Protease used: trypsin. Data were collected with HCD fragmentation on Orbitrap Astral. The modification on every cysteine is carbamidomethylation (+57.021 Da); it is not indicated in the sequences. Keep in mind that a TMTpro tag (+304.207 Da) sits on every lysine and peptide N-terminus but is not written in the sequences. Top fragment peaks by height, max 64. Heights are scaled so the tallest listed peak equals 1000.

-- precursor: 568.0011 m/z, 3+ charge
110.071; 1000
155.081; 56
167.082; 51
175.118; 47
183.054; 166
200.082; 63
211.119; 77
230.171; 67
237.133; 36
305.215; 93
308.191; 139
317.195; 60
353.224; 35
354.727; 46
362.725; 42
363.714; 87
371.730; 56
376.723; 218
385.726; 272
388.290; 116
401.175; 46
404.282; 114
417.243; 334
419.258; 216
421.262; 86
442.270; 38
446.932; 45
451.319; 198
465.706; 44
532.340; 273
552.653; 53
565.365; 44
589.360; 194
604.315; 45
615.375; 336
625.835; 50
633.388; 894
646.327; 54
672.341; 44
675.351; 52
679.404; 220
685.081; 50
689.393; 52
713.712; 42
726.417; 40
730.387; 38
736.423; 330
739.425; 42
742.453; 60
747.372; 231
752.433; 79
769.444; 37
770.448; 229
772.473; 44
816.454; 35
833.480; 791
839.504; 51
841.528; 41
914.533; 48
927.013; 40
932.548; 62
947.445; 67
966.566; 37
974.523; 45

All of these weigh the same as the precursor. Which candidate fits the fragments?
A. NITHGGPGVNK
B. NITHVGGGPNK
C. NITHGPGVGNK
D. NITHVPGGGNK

D. Matched b and y ions per candidate: 8 for A, 10 for B, 8 for C and 13 for D.

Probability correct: 0.99
Peak assignments: immonium H (110.071), int PG (155.081), int HV (237.133), intact tag (305.215), b4-H2O++ (376.723), b4++ (385.726), y6++ (417.243), b1 (419.258), y1 (451.319), b2 (532.340), y2 (565.365), b3-H2O (615.375), b3 (633.388), y4 (679.404), y5 (736.423), a4 (742.453), b4-H2O (752.433), b4 (770.448), y6-NH3 (816.454), y6 (833.480), y7 (932.548), b6 (966.566)